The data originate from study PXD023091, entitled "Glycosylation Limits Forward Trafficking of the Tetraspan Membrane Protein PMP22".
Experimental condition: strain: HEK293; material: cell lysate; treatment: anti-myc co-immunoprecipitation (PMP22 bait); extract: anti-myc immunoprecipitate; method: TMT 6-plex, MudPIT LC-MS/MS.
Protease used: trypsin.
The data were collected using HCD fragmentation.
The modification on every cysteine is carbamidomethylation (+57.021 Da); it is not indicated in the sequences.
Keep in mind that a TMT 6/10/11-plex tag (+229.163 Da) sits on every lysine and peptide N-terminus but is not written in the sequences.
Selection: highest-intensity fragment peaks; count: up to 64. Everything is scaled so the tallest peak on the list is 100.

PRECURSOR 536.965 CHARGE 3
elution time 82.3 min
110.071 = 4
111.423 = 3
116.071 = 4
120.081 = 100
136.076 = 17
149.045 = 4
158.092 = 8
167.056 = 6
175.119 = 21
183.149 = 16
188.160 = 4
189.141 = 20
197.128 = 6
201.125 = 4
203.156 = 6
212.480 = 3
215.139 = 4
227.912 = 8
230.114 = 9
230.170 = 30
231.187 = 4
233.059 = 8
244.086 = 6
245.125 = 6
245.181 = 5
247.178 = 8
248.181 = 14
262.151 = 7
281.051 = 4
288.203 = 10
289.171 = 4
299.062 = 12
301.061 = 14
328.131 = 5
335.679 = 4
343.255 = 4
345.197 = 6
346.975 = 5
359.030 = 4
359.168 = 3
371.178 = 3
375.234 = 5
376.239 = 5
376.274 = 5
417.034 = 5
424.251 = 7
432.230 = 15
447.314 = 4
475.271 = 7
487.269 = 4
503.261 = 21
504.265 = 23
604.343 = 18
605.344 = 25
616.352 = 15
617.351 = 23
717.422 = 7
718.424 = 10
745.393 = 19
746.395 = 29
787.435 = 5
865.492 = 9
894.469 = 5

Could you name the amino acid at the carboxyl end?
Arginine, symbol R.

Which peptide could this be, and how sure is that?
DSALEFLTQLSR - firm

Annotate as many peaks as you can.
mz,ion
120.081,imm(F)
158.092,y(1)-NH3
175.119,y(1)
230.170,intact tag
245.125,y(2)-NH3
262.151,y(2)
345.197,b(1)
375.234,y(3)
432.230,b(2)
475.271,a(3)
503.261,b(3)
604.343,y(5)
616.352,b(4)
717.422,y(6)
745.393,b(5)

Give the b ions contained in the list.
b1, b2, b3, b4 and b5.